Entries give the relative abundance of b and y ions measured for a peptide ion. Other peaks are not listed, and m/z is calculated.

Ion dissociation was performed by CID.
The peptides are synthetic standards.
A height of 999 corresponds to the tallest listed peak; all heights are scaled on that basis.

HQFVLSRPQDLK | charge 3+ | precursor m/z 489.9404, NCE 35
147.113[20] <y1>
260.197[420] <y2>
266.125[70] <b2>
413.193[20] <b3>
434.743[20] <b7++>
512.262[20] <b4>
600.335[20] <y5>
601.848[110] <y10++>
604.812[999] <b10++>
625.346[20] <b5>
661.354[100] <b11++>
665.878[150] <y11++>

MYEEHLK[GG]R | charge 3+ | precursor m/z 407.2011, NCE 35
295.111[30] <b2>
334.204[10] <y4++>
398.725[40] <y5++>
402.173[50] <b6++>
463.246[290] <y6++>
530.341[10] <y3>
544.778[999] <y7++>

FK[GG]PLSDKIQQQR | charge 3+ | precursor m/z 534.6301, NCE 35
336.693[10] <y5++>
390.214[170] <b2>
400.741[20] <y6++>
431.236[20] <y3>
458.254[20] <y7++>
501.770[70] <y8++>
522.298[90] <b8++>
558.312[20] <y9++>
559.295[60] <y4>
600.350[10] <b4>
606.838[999] <y10++>
672.379[40] <y5>
687.382[30] <b5>
727.907[10] <y11++>
800.474[10] <y6>
802.409[10] <b6>